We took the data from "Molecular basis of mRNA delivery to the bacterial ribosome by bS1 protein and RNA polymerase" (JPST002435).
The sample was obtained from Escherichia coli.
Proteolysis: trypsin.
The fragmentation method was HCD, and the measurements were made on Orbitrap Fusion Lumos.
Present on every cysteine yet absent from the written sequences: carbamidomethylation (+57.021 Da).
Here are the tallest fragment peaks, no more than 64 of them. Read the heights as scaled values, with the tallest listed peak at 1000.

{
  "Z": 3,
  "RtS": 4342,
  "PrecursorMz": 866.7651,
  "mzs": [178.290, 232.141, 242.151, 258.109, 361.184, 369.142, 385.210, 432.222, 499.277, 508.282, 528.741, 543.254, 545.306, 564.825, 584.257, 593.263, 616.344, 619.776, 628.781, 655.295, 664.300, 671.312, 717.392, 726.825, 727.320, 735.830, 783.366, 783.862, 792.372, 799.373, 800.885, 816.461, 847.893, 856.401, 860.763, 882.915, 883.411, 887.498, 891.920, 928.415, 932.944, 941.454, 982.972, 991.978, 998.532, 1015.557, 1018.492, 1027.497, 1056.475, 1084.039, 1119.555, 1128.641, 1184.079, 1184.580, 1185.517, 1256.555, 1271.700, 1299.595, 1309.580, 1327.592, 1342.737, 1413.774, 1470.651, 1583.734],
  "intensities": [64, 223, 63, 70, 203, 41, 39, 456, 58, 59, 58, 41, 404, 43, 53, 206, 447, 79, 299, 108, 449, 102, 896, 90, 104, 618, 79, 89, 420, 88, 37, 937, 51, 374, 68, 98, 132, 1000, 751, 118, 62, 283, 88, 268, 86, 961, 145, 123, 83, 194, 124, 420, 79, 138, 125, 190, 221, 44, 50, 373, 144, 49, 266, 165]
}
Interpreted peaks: 232.141 is y2 | 242.151 is internal LQ | 258.109 is internal QE | 361.184 is y3 | 385.210 is internal E[Methyl]LQ | 432.222 is y4 | 499.277 is y10-H2O^2+ | 508.282 is y10^2+ | 528.741 is b8^2+ | 543.254 is b4 | 545.306 is y5 | 564.825 is y11^2+ | 584.257 is b9-H2O^2+ | 593.263 is b9^2+ | 616.344 is y6 | 619.776 is b10-H2O^2+ | 628.781 is b10^2+ | 655.295 is b11-H2O^2+ | 664.300 is b11^2+ | 671.312 is b5 | 717.392 is y7 | 726.825 is b12-H2O^2+ | 727.320 is b12-NH3^2+ | 735.830 is b12^2+ | 783.366 is b13-H2O^2+ | 783.862 is b13-NH3^2+ | 792.372 is b13^2+ | 799.373 is b6 | 816.461 is y8 | 847.893 is b14-NH3^2+ | 856.401 is b14^2+ | 860.763 is precursor-H2O^3+ | 882.915 is b15-H2O^2+ | 883.411 is b15-NH3^2+ | 887.498 is y9 | 891.920 is b15^2+ | 928.415 is b7 | 932.944 is b16-NH3^2+ | 941.454 is b16^2+ | 982.972 is b17-H2O^2+ | 991.978 is b17^2+ | 998.532 is y10-NH3 | 1015.557 is y10 | 1018.492 is b18-H2O^2+ | 1027.497 is b18^2+ | 1056.475 is b8 | 1084.039 is b19^2+ | 1119.555 is b20^2+ | 1128.641 is y11 | 1184.079 is b21^2+ | 1184.580 is b21^2+ 13C | 1185.517 is b9 | 1256.555 is b10 | 1271.700 is y12 | 1299.595 is a11 | 1309.580 is b11-H2O | 1327.592 is b11 | 1342.737 is y13 | 1413.774 is y14 | 1470.651 is b12 | 1583.734 is b13
ID: ERQEQQEQEAAE[Methyl]LQAVTAIAEGR (90%)
Molecular formula: C106H176N34O42
Theoretical neutral mass: 2597.2681 Da
Error: +2.1 ppm
Bond coverage: 18 of 22
Protein match: DNA-directed RNA polymerase subunit omega (rpoZ, P0A802)
Protein positions: 68-90
Neutral mass: 2597.273 Da
Order taken from the database: E1-E4, G22-R23